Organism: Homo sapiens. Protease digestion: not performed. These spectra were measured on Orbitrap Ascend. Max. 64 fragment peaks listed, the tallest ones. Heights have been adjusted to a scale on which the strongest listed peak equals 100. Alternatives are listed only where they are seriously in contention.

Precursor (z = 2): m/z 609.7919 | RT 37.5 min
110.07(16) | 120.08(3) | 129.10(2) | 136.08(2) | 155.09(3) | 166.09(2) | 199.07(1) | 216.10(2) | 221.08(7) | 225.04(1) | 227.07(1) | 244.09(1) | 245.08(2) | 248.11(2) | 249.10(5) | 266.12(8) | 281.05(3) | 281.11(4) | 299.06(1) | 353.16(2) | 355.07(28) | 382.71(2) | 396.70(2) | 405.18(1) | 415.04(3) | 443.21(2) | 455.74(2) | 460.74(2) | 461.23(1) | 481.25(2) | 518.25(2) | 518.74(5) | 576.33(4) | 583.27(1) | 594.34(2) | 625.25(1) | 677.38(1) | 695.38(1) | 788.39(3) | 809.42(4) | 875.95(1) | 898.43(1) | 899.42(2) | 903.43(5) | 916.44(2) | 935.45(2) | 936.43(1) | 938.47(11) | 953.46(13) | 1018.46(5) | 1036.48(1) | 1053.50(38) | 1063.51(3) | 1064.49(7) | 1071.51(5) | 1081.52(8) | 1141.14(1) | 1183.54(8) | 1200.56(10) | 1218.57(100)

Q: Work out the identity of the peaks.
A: 166.09: y1 +F, 281.11: y2 +D, 625.25: y5 +TNE, 953.46: y8 +SKL, 1081.52: y9 +Q, 266.12: b2 +HQ, 353.16: b3 +S, 481.25: b4 +K, 594.34: b5 +L, 695.38: b6 +T, 809.42: b7 +N, 938.47: b8 +E, 1053.50: b9 +D, 935.45: y8-H2O, 936.43: y8-NH3, 1063.51: y9-H2O, 1064.49: y9-NH3, 248.11: b2-H2O, 249.10: b2-NH3, 576.33: b5-H2O, 677.38: b6-H2O, 396.70: b7-NH3++, 460.74: b8-H2O++, 461.23: b8-NH3++, 518.25: b9-H2O++, 518.74: b9-NH3++, 1218.57: parent, 216.10: int. QS, 227.07: int. ED-H2O, 244.09: int. NE, 245.08: int. ED, 110.07: imm H, 120.08: imm F

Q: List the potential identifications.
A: HQSKLTNEDF (almost certain, 99%)

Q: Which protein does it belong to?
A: Protein Red (IK, Q13123), residues 27 to 36.

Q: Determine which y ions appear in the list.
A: y1, y2, y5, y8 and y9.

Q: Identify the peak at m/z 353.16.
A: The ion observed at m/z 353.16 is b3. It represents the first 3 residues (HQS), charge 1+.